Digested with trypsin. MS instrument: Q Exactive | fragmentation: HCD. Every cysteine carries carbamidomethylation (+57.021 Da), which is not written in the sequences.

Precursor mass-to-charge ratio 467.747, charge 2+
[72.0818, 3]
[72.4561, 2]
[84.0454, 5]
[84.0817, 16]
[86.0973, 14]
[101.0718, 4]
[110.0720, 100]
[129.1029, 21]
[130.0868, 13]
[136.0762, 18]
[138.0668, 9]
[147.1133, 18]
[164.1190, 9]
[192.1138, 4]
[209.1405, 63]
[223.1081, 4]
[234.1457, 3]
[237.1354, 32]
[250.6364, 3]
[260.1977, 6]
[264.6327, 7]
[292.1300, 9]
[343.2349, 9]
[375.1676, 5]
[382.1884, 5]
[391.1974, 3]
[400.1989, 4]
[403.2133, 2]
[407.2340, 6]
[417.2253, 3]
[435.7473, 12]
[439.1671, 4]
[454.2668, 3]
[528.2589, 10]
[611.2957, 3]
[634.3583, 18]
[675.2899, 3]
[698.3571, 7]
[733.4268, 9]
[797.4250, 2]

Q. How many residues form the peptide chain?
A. Residues: 7.

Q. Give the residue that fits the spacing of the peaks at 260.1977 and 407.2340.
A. Difference 147.0363, in line with methionine (M) with oxidation (residue mass 147.0354).

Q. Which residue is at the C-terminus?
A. K, that is, lysine.

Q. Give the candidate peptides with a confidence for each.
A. HVYQM(+15.99)LK
Est. probability: 99%

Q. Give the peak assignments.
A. 147.1133 (y1), 260.1977 (y2), 407.2340 (y3), 698.3571 (y5), 797.4250 (y6), 237.1354 (b2), 400.1989 (b3), 528.2589 (b4), 264.6327 (b4^2+), 675.2899 (b5), 129.1029 (y1-H2O), 130.0868 (y1-NH3), 343.2349 (y3-CH4SO), 634.3583 (y5-CH4SO), 733.4268 (y6-CH4SO), 382.1884 (b3-H2O), 611.2957 (b5-CH4SO), 209.1405 (a2), 435.7473 (parent-CH4SO^2+), 292.1300 (int(YQ)), 391.1974 (int(VYQ)), 439.1671 (int(YQM(+15.99))), 72.0818 (imm. V), 84.0454 (imm. Q-NH3), 84.0817 (imm. K-NH3), 86.0973 (imm. L/I), 101.0718 (imm. Q), 110.0720 (imm. H), 136.0762 (imm. Y)

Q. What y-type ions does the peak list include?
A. y1, y2, y3, y5 and y6.

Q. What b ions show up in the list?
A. b2, b3, b4 and b5.